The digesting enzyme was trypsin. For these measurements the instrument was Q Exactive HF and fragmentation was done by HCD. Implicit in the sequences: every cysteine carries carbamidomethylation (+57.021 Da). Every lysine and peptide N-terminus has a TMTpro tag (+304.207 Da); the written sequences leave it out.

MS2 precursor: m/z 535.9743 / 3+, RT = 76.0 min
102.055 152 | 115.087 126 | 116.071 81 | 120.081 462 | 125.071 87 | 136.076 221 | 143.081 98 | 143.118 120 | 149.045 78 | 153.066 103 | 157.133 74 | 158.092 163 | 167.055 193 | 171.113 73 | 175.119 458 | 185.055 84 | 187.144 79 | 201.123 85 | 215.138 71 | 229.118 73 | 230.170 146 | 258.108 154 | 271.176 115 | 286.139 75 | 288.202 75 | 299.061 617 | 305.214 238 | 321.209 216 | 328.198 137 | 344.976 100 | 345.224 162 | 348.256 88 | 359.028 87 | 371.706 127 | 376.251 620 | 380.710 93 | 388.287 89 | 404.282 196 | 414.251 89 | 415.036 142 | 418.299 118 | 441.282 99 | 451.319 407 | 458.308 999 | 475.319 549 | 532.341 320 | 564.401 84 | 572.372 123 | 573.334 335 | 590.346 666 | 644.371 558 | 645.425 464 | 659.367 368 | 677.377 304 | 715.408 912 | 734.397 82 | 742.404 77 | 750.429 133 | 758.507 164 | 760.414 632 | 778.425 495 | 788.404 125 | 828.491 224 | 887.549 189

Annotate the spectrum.
115.087 is int(AA-CO), 143.081 is int(AA), 143.118 is int(LG-CO), 158.092 is y1-NH3, 171.113 is int(LG), 175.119 is y1, 187.144 is int(TL-CO), 201.123 is int(DL-CO), 215.138 is int(TL), 229.118 is int(DL), 258.108 is int(AAD), 271.176 is y2-NH3, 286.139 is int(DLG), 288.202 is y2, 305.214 is whole tag, 328.198 is y3-NH3, 345.224 is y3, 348.256 is a1, 376.251 is b1, 441.282 is y4-NH3, 458.308 is y4, 475.319 is b2, 573.334 is y5, 590.346 is b3, 644.371 is y6, 659.367 is b4-H2O, 677.377 is b4, 715.408 is y7, 750.429 is a5, 760.414 is b5-H2O, 778.425 is b5, 828.491 is y8

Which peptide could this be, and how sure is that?
1. AVDSTLAADLGLR: 99%

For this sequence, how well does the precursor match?
The error is -3.0 ppm relative to the theoretical m/z of 535.9759.

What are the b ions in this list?
b1, b2, b3, b4 and b5.

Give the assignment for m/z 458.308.
Assignment for m/z 458.308: y4, i.e. the last 4 residues (LGLR), charge 1+.

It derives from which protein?
C-terminal binding protein AN (AN, O23702), residues 95 to 107 (not unique: other genes encoding it, 2).